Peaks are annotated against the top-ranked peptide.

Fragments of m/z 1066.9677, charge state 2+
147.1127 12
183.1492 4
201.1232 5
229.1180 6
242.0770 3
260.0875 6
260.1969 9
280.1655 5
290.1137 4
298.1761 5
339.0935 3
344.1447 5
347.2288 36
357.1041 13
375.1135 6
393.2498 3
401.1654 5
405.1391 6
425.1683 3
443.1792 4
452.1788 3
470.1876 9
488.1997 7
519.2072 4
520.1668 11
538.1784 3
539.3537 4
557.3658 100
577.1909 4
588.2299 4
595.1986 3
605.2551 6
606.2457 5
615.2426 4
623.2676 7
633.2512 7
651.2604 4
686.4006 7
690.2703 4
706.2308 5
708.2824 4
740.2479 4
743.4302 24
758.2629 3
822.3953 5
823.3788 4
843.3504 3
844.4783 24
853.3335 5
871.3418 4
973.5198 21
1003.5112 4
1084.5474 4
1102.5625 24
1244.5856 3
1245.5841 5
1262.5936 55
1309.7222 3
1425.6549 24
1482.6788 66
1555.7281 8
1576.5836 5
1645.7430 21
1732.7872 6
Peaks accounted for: 147.1127 (y1 +K); 260.1969 (y2 +L); 347.2288 (y3 +S); 557.3658 (y5 +PI); 743.4302 (y7 +GE); 844.4783 (y8 +T); 973.5198 (y9 +E); 1102.5625 (y10 +E); 1262.5936 (y11 +C[+57.0215]); 1425.6549 (y12 +Y); 1482.6788 (y13 +G); 1645.7430 (y14 +Y); 823.3788 (y14²⁺); 1732.7872 (y15 +S); 229.1180 (b2 +LD); 344.1447 (b3 +D); 401.1654 (b4 +G); 488.1997 (b5 +S); 651.2604 (b6 +Y); 708.2824 (b7 +G); 871.3418 (b8 +Y); 1576.5836 (b14); 539.3537 (y5-H2O); 1084.5474 (y10-H2O); 1244.5856 (y11-H2O); 470.1876 (b5-H2O); 633.2512 (b6-H2O); 690.2703 (b7-H2O); 853.3335 (b8-H2O); 201.1232 (a2); 623.2676 (a6); 843.3504 (a8); 242.0770 (DGS-H2O internal); 260.0875 (DGS internal); 280.1655 (PIS-H2O internal); 298.1761 (PIS internal); 375.1135 (DDGS internal); 520.1668 (C[+57.0215]EET internal)
ID: LDDGSYGYC[+57.0215]EETGEPISLK
Confidence: 99%
Modifications: carbamidomethylation on C9
Theoretical neutral mass: 2131.9256 Da
Precursor error: -2.2 ppm
Cleavages seen: 15 of 18
Measured neutral mass: 2131.921 Da
Residues whose order the peaks leave open: L1-D2, G13-E14, P15-I16

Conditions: Source organism: Methylocystis hydrogenophila. The sample: strain: SC2; material: cells. The enzyme used for digestion was trypsin. Acquisition was done on Q Exactive.